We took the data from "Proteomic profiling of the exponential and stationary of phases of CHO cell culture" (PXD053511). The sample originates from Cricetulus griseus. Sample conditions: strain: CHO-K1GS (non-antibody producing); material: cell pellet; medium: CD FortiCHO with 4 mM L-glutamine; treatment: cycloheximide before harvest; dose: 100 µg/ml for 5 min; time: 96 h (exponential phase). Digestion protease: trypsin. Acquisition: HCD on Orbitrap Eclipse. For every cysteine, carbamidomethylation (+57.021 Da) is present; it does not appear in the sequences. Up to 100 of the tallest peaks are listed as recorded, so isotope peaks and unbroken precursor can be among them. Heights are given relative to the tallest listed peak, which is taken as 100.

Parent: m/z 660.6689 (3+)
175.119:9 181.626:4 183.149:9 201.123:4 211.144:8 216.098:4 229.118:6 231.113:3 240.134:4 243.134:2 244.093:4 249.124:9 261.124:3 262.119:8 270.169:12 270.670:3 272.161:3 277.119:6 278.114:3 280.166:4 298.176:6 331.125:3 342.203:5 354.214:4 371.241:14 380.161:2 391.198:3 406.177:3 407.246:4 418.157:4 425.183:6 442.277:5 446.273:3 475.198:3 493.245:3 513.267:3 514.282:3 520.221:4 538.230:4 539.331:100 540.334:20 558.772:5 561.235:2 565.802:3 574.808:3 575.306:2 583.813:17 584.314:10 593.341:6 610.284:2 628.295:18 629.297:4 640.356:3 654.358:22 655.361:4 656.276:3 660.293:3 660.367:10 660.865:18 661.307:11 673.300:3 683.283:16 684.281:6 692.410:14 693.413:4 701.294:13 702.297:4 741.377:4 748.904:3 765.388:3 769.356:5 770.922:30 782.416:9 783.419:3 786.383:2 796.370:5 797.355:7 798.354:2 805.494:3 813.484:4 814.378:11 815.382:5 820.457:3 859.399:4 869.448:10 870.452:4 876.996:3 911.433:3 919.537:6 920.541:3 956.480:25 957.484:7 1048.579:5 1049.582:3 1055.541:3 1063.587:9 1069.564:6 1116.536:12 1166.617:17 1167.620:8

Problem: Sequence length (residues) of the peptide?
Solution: It has 17 residues.

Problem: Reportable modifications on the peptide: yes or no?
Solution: No modifications to list.

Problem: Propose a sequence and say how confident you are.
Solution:
1) EFFNYLPLSSQDPAPVR | 99%

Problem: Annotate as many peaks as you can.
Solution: y1 (175.119) | int LP-28 (183.149) | int LS (201.123) | int LP (211.144) | int SQ (216.098) | int QD (244.093) | a2 (249.124) | int FN (262.119) | y5^2 (270.169) | y5^2+i (270.670) | b2 (277.119) | int NY (278.114) | int PLS-18 (280.166) | int PLS (298.176) | int SQD (331.125) | y3-17 (354.214) | y3 (371.241) | int NYL (391.198) | b3-18 (406.177) | int SSQD (418.157) | int FNY (425.183) | y4 (442.277) | int PLSSQ (513.267) | b4-18 (520.221) | b4 (538.230) | y5 (539.331) | y5+i (540.334) | y11-18^2 (574.808) | y11-18^2+i (575.306) | y11^2 (583.813) | y11^2+i (584.314) | int PLSSQD (628.295) | int PLSSQD+i (629.297) | y12^2 (640.356) | y6 (654.358) | y6+i (655.361) | a5 (673.300) | b5-18 (683.283) | b5-18+i (684.281) | b5 (701.294) | b5+i (702.297) | y7-17 (765.388) | y7 (782.416) | y7+i (783.419) | a6 (786.383) | b6-18 (796.370) | b6-17 (797.355) | b6-17+i (798.354) | b6 (814.378) | b6+i (815.382) | y8 (869.448) | y8+i (870.452) | b7 (911.433) | y9 (956.480) | y9+i (957.484) | y10 (1069.564) | y11 (1166.617) | y11+i (1167.620)
Another precursor seems to contribute: SALENIVFAVTR, charge 2, m/z 660.37; its peaks: b3 (272.161) | y4 (446.273) | y5 (593.341) | y6 (692.410) | y7 (805.494) | y8 (919.537) | y9 (1048.579)